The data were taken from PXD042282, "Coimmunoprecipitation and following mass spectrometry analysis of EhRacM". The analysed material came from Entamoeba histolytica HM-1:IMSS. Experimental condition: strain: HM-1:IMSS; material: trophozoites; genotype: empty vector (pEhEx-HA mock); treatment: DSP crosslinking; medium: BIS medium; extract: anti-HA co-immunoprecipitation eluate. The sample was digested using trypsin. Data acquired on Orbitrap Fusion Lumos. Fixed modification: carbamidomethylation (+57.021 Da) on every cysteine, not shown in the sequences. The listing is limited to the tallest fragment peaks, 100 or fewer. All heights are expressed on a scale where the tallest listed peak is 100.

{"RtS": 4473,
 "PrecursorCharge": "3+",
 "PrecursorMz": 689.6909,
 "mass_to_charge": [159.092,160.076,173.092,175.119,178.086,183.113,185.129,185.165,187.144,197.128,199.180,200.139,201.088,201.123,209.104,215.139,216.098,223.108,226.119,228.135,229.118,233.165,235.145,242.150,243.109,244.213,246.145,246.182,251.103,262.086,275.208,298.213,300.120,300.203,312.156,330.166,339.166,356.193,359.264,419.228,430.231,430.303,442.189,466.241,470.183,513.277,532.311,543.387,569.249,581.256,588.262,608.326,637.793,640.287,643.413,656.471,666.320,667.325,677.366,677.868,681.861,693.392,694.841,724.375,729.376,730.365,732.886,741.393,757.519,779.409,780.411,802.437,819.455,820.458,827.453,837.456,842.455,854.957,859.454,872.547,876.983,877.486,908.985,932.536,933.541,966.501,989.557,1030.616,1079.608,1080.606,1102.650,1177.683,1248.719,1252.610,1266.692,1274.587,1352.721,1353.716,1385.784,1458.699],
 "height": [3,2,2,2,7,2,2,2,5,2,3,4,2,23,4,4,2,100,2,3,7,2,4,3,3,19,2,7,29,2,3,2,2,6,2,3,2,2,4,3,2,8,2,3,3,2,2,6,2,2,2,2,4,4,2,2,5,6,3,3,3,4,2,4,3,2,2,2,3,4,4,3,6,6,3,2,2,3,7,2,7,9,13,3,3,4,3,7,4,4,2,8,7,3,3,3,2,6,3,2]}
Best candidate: SYVNM(+15.99)AHAFGTDTLIALVK
Probability correct: 0.99
Elemental formula: C93H147N23O28S | Mass error: +0.1 ppm | Backbone bonds with an ion: 14 of 18 | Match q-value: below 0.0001 | Order taken from the database: S1-Y2, M5-A6, G10-T11, V18-K19
What each peak is:
m/z 246.182: y2
m/z 359.264: y3
m/z 430.303: y4
m/z 543.387: y5
m/z 656.471: y6
m/z 757.519: y7
m/z 872.547: y8
m/z 1030.616: y10
m/z 1177.683: y11
m/z 1248.719: y12
m/z 1385.784: y13
m/z 693.392: y13^2
m/z 802.437: y15^2
m/z 859.454: y16^2
m/z 908.985: y17^2
m/z 251.103: b2
m/z 827.453: y16-CH4SO^2
m/z 876.983: y17-CH4SO^2
m/z 223.108: a2
m/z 185.129: IA internal
m/z 187.144: TL-CO internal
m/z 197.128: TL-H2O internal
m/z 209.104: AH internal
m/z 215.139: TL internal
m/z 262.086: NM(+15.99) internal
m/z 298.213: LIA internal
m/z 312.156: DTL-H2O internal
m/z 330.166: DTL internal
m/z 470.183: NM(+15.99)AH internal
m/z 877.486: y17-CH4SO^2 M+1